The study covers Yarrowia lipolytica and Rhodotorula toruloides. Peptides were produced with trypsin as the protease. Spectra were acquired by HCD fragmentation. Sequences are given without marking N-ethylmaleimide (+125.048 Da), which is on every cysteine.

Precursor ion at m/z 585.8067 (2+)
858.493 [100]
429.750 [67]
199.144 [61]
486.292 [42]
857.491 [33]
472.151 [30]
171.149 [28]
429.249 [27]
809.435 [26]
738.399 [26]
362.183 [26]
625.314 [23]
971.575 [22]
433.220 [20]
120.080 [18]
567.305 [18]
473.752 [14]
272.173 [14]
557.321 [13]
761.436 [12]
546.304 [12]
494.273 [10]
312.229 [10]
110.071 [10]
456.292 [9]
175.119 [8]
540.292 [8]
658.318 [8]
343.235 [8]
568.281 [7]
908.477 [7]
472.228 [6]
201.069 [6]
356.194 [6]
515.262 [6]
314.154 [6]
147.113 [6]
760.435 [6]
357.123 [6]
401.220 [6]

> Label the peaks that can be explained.
* 110.071 = immonium H
* 120.080 = immonium F
* 175.119 = y1
* 362.183 = b3
* 433.220 = b4
* 473.752 = y8 2+
* 494.273 = y4
* 546.304 = b5
* 625.314 = y5
* 738.399 = y6
* 809.435 = y7

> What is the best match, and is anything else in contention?
1. [-17.0265]-QLHALMAFTR - firm

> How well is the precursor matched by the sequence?
Compared with the calculated m/z (585.8081), the error amounts to -2.3 ppm.